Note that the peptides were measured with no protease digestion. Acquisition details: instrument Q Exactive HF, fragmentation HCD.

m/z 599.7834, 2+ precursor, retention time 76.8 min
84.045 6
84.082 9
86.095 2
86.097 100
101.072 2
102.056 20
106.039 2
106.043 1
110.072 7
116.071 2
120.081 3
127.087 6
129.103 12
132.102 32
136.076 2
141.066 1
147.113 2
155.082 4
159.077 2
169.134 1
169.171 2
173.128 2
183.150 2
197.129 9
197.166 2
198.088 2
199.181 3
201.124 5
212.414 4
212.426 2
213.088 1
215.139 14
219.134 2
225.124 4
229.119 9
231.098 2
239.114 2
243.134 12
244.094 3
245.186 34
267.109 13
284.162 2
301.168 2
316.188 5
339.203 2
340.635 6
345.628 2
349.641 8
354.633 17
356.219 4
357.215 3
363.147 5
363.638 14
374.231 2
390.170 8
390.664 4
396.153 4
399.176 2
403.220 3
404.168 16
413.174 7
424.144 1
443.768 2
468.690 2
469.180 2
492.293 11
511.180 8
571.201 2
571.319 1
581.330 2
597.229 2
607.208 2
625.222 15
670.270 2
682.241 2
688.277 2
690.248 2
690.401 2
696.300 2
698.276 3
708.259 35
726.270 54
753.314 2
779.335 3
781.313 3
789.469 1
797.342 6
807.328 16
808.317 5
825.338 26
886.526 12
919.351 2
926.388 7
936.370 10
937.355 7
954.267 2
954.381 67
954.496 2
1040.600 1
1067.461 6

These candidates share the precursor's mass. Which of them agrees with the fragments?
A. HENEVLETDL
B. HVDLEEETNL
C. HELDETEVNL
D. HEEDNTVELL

D. Matched ions (b and y): 3 for A, 2 for B, 3 for C and 13 for D.

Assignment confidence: near certain
What each peak is:
Imm-L/I: 86.097
b8: 954.381
b6: 726.270
b6-H2O: 708.259
y2: 245.186
y1: 132.102
b7: 825.338
Imm-E: 102.056
b6-H2O(2+): 354.633
b7-H2O: 807.328
b7-H2O(2+): 404.168
b5: 625.222
b6(2+): 363.638
internal-EL-CO: 215.139
b2: 267.109
internal-EL: 243.134
b8-H2O: 936.370
internal-VE: 229.119
b4: 511.180
Imm-H: 110.072
b7(2+): 413.174
b8-NH3: 937.355
a8: 926.388
Imm-E-H2O: 84.045
b9: 1067.461
a7: 797.342
b7-NH3: 808.317
internal-TV: 201.124
internal-EL-H2O: 225.124
b3: 396.153
y3-H2O: 356.219
a6: 698.276
b8-H2O(2+): 468.690
a2: 239.114
y3: 374.231
a5: 597.229
b8-NH3(2+): 469.180
b5-H2O: 607.208
internal-TV-CO: 173.128